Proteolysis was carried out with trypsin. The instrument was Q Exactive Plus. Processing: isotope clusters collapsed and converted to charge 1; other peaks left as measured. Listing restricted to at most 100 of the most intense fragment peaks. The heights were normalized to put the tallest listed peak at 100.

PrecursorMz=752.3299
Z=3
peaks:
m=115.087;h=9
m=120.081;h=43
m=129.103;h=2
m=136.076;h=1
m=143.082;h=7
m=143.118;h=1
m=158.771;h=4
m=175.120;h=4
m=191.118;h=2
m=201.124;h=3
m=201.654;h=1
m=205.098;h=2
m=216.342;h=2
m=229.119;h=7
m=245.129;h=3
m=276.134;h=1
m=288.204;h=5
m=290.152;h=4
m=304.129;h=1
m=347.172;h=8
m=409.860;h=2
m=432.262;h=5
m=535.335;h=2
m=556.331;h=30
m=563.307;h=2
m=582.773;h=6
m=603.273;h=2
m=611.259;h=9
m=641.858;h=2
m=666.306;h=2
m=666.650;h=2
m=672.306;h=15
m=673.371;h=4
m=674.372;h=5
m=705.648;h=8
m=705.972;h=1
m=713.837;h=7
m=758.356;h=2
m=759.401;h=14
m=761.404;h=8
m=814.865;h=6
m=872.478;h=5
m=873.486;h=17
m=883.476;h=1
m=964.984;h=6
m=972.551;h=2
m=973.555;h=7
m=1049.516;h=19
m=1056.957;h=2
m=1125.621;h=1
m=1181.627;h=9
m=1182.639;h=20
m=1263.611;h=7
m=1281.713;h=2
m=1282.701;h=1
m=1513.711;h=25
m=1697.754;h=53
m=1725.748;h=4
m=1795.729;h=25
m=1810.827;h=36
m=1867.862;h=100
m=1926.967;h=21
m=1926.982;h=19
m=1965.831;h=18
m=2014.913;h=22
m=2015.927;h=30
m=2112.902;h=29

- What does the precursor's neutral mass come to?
  2253.968 Da, i.e. (m/z − 1.00728) × 3.

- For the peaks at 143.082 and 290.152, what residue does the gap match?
  Observed 147.070, residue mass 147.068, matched to phenylalanine (F).

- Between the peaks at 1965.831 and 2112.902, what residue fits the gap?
  The residue matching the gap of 147.071 is phenylalanine (F), residue mass 147.068.

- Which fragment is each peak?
  175.120 is y1, 556.331 is y4, 1049.516 is y9, 582.773 is y10^2+, 1263.611 is y11, 713.837 is y12^2+, 1513.711 is y13, 814.865 is y14^2+, 1795.729 is y15, 1965.831 is y17, 2112.902 is y18, 1056.957 is y18^2+, 143.082 is b2, 290.152 is b3, 347.172 is b4, 1697.754 is y15-98, 1810.827 is y16-98, 1867.862 is y17-98, 2014.913 is y18-98, 115.087 is a2, 205.098 is FG internal, 276.134 is AFG internal, 120.081 is imm. F, 136.076 is imm. Y, 2015.927 is y18-98 isotope

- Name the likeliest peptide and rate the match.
  AAFGIS(+79.97)DSYVDGSSFDPQRR
Confidence in the match: 95%
Also possible: none close